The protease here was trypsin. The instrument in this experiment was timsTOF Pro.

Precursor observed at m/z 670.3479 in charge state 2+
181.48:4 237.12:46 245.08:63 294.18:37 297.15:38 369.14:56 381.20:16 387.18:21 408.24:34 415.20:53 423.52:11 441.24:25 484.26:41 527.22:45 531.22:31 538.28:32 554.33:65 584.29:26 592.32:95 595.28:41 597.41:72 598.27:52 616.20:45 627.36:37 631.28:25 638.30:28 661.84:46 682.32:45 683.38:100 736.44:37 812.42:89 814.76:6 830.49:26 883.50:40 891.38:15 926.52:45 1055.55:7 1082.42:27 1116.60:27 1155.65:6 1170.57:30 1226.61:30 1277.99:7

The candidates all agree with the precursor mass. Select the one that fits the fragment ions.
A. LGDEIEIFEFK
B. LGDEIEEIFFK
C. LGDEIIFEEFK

Choose B, LGDEIEEIFFK. The b and y ion matches total 4 for A, 6 for B and 3 for C.

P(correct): 99%
Fragment matches: 294.18: y2; 441.24: y3; 554.33: y4; 661.84: parent-NH3++; 683.38: y5; 812.42: y6; 1226.61: y10